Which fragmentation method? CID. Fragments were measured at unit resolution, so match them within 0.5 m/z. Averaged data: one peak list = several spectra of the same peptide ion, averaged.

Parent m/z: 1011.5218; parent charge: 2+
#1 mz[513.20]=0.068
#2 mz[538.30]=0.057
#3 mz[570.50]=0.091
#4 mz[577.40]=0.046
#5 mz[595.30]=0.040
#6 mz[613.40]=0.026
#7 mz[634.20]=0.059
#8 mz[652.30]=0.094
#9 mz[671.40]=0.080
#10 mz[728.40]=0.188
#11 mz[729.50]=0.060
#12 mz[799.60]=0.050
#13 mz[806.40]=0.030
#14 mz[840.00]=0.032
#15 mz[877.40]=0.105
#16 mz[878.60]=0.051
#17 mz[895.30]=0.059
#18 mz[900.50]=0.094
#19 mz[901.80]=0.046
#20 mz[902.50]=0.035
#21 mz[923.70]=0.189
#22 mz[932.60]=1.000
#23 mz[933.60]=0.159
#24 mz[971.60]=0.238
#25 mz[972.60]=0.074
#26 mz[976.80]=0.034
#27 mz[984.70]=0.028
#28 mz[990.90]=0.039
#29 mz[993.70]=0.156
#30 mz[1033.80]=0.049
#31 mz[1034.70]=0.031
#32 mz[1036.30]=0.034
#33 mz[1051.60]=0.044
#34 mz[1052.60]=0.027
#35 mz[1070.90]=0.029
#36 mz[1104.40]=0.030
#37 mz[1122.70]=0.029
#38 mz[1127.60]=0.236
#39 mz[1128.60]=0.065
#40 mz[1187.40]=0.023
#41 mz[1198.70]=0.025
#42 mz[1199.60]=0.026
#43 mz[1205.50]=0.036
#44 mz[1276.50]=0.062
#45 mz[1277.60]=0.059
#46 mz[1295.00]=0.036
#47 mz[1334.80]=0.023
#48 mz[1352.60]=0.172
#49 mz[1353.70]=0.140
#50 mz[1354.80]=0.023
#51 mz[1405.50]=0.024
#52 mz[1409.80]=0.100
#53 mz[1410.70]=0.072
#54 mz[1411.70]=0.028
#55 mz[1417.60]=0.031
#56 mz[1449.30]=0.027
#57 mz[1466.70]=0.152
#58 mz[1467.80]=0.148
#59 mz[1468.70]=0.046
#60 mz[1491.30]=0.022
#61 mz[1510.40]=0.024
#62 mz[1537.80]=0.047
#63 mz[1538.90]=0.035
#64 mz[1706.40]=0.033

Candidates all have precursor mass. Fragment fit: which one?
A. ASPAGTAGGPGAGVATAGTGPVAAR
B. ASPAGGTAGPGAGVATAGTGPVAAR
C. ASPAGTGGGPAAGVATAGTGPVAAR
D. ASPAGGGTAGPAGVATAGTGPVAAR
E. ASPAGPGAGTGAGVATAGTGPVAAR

Answer: A, ASPAGTAGGPGAGVATAGTGPVAAR. Matching b and y ions: 20 for A, 18 for B, 16 for C, 16 for D and 16 for E.

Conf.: very strong
Marked peaks: 513.20: y5; 570.50: y6; 671.40: y7; 728.40: y8; 799.60: y9; 900.50: y10; 971.60: y11; 1127.60: y13; 1198.70: y14; 1352.60: y16; 1409.80: y17; 1466.70: y18; 1537.80: y19; 932.60: y23²⁺; 613.40: b8; 895.30: b12; 1051.60: b14; 1122.70: b15; 1334.80: y16-H2O; 923.70: y23-H2O²⁺; 538.30: b7-H2O; 595.30: b8-H2O; 652.30: b9-H2O; 806.40: b11-H2O; 877.40: b12-H2O; 1104.40: b15-H2O; 1205.50: b16-H2O; 1276.50: b17-H2O; 729.50: y8 M+1; 878.60: b12-H2O M+1; 972.60: y11 M+1; 1128.60: y13 M+1; 1277.60: b17-H2O M+1; 1353.70: y16 M+1; 1410.70: y17 M+1; 1467.80: y18 M+1; 1538.90: y19 M+1